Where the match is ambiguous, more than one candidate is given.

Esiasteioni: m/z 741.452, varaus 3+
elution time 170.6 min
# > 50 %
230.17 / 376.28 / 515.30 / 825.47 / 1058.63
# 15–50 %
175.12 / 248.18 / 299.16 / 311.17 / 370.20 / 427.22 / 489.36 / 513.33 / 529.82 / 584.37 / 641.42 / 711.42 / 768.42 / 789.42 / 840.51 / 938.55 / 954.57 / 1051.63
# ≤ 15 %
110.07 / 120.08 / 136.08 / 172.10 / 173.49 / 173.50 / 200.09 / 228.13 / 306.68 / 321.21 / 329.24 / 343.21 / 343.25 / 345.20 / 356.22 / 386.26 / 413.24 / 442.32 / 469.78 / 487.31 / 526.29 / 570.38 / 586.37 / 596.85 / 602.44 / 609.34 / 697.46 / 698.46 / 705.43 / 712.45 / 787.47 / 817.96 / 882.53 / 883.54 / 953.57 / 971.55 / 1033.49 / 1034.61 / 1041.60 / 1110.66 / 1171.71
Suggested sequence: (tmt)-VGEPVNLLIPFQGK(tmt)PR [99%]
PTMs: a TMT 6/10/11-plex tag on the N-terminus and a TMT 6/10/11-plex tag on K14 | Share of listed intensity explained: 43%
Explained peaks:
- y1, 175.12
- y7, 1058.63
- y7²⁺, 529.82
- y8, 1171.71
- b1, 329.24
- b2, 386.26
- b3, 515.30
- b5, 711.42
- b6, 825.47
- b7, 938.55
- b8, 1051.63
- y7-NH3, 1041.60
- b8-NH3, 1034.61
- a3, 487.31
- int PVN, 311.17
- int PFQGK(tmt), 787.47
- F immonium, 120.08
- tag ion, 230.17

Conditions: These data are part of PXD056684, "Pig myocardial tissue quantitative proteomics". The sample originates from Sus scrofa domesticus. The sample: strain: Large White; material: myocardial tissue. Digestion was done with trypsin. Instrument: Orbitrap Fusion (fragmentation by HCD).